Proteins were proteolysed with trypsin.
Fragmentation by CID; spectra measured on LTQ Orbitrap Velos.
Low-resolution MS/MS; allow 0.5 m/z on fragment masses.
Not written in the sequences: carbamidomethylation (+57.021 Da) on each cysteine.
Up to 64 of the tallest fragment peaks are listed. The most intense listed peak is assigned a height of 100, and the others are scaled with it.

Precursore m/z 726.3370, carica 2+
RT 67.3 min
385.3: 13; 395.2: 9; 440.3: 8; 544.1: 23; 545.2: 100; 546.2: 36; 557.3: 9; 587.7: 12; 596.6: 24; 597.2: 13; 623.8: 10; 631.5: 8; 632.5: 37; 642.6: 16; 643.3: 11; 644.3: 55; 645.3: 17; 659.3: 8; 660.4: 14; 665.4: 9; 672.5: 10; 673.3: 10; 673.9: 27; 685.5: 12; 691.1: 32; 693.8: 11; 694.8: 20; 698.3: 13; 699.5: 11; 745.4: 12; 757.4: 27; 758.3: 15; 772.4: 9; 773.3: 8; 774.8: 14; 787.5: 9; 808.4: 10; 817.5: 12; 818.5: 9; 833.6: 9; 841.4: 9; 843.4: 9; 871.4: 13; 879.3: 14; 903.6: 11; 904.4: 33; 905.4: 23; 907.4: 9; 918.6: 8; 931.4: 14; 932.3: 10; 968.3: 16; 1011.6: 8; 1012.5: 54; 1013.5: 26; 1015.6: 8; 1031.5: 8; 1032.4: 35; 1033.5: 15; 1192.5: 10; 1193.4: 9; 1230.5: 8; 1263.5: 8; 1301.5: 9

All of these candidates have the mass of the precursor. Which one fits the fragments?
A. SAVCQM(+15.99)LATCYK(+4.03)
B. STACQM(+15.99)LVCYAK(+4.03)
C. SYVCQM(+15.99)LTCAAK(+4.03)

Best fit: B
b and y ion matches: 2 for A, 15 for B and 2 for C.

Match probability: 99%
Peak identities:
385.3,y3+
545.2,y4+
546.2,y4+ isotope
632.5,y10++
644.3,y5+
645.3,y5+ isotope
757.4,y6+
758.3,y6+ isotope
808.4,b7+
904.4,y7+
905.4,y7+ isotope
907.4,b8+
1032.4,y8+
1033.5,y8+ isotope
1192.5,y9+
1193.4,y9+ isotope
1230.5,b10+
1263.5,y10+
1301.5,b11+